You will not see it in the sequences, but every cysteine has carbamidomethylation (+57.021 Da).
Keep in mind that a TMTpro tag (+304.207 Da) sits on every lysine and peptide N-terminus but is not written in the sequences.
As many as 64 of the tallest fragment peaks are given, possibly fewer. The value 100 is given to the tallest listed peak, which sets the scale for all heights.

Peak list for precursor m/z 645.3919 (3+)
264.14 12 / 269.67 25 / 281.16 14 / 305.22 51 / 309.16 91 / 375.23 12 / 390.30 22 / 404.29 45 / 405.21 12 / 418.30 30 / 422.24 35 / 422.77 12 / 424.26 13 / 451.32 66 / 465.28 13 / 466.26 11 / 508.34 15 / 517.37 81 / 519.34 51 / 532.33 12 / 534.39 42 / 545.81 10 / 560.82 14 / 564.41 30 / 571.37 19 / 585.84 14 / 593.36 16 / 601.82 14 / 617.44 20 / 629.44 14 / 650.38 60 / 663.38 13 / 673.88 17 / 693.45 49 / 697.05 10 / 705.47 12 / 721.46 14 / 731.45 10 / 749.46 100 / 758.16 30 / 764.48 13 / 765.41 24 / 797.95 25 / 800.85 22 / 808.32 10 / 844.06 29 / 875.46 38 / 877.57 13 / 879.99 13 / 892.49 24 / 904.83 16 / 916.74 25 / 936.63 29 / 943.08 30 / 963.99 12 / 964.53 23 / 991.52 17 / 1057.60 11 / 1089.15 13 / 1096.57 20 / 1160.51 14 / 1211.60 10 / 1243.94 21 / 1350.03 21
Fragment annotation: 451.32 -> y1, 564.41 -> y2, 693.45 -> y3, 764.48 -> y4, 877.57 -> y5, 593.36 -> y8++, 418.30 -> b1, 519.34 -> b2, 650.38 -> b3, 749.46 -> b4, 1057.60 -> b7, 731.45 -> b4-H2O, 390.30 -> a1, 721.46 -> a4, 309.16 -> int(PPN), 305.22 -> tag ion
Sequences that fit:
- LTMVPPNIAELK, near certain, 99%
Modifications: only the fixed ones
Formula: C76[13C]14H154N16[15N]4O23S
Calculated mass: 1933.1568 Da
Error: -1.5 ppm
Matched intensity: 39%
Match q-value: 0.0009
Protein: Ras suppressor protein 1 (RSU1, Q15404)
Position in protein: 52-63

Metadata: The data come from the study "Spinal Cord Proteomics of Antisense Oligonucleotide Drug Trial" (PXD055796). The specimen is from Homo sapiens. Experimental condition: run type: fraction series; material: spinal cord tissue; extract: high-pH reversed-phase peptide fraction; fraction: 25. Proteolysis: trypsin. Fragmentation: HCD; instrument: Orbitrap Astral.